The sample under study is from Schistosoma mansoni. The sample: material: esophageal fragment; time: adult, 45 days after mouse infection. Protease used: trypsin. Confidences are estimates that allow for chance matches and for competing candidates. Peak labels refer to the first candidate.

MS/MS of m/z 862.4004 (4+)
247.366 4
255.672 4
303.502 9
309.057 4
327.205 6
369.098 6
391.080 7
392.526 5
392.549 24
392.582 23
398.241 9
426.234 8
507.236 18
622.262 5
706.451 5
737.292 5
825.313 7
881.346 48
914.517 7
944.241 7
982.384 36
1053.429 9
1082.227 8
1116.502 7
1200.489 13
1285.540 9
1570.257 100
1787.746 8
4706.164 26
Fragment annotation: 507.236 = y4 | 622.262 = y5 +D | 737.292 = y6 +D | 881.346 = y8 +GS | 982.384 = y9 +T | 1053.429 = y10 +A | 1200.489 = y11 +F | 1116.502 = b10 | 426.234 = internal PSGLA
Best hit: QTFTGHESDINAIIFFPSGLAFATGSDDATC[+57.0215]R
P(correct): 0.90
Mods: carbamidomethylation on C31
Calculated monoisotopic mass: 3445.5885 Da
Precursor error: -4.6 ppm
Intensity explained: 35%
Bond coverage: 8 of 31
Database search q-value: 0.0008
Species: Schistosoma mansoni
Observed mass: 3445.572 Da
Order not shown by the fragments: Q1-I10, N11-A21, G25-S26, A29-R32